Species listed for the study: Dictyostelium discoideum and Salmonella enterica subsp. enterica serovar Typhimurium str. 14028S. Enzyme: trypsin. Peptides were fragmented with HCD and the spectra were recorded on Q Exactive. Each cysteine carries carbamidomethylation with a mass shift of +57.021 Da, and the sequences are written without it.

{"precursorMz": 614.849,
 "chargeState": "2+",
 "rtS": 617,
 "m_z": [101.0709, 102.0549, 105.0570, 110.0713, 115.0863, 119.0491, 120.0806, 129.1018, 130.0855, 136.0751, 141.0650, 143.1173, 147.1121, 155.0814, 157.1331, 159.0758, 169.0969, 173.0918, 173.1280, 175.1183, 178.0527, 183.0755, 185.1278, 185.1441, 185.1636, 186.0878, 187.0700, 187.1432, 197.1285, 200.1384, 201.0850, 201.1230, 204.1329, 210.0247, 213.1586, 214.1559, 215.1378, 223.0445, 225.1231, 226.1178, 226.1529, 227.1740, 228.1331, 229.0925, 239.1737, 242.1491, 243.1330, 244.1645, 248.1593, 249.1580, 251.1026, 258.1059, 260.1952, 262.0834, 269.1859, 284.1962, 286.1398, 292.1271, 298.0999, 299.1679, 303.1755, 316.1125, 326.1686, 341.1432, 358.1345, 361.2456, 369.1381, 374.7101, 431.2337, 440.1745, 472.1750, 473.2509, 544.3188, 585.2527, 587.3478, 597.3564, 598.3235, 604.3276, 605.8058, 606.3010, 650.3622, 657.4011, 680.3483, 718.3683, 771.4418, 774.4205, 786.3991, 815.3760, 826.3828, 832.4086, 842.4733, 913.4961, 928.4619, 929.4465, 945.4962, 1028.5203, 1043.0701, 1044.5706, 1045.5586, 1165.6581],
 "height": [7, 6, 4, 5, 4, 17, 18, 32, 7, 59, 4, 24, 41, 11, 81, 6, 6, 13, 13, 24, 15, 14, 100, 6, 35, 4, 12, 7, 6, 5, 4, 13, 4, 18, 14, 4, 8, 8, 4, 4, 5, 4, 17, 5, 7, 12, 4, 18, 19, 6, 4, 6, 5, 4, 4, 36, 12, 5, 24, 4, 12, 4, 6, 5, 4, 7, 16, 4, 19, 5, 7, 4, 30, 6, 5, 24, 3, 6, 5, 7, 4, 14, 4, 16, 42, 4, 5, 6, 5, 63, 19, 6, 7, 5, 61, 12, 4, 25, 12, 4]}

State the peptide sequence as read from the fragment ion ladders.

The precursor ion at m/z 614.849 carries charge 2+, so its neutral mass is 1227.683 Da.

The y series goes from the C-terminus, and its starting value is water plus a proton (19.018):
y1 147.1121: +128.0943 = K
y2 248.1593: +101.0472 = T
y3 361.2456: +113.0863 = L/I
y5 604.3276: +243.0820 = a mass that would fit D + Q, or E + N, or G + W
y6 718.3683: +114.0407 = N
y7 832.4086: +114.0403 = N
y8 945.4962: +113.0876 = L/I
y9 1044.5706: +99.0744 = V
End of the y ladder to MH+: 184.12 = a mass that would fit A + L/I

The b series goes from the N-terminus, and its starting value is a proton (1.007):
b2 185.1278: +184.1205 = a mass that would fit A + L/I
b3 284.1962: +99.0684 = V

That gives {184.1205}VLNN{243.0820}LTK; these steps do not settle the rest. L is written for L/I.

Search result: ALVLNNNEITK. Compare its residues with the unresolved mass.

The gap of 184.1205 is AL, calculated 184.121.
The gap of 243.0820 is NE, calculated 243.086.
The whole peptide comes to 1227.682 Da, against 1227.683 measured.

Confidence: very high, 99%
Fragment assignments: {"b2": 185.1278, "a2": 157.1331, "y7": 832.4086, "y8": 945.4962, "y1": 147.1121, "b3": 284.1962, "y1-H2O": 129.1018, "y9": 1044.5706, "y2": 248.1593, "y6": 718.3683, "y1-NH3": 130.0855, "y8-NH3": 928.4619, "y3": 361.2456, "int. NNNE": 472.1750, "y7-NH3": 815.3760, "E immonium": 102.0549, "y5": 604.3276, "y8²⁺": 473.2509, "int. NNE": 358.1345}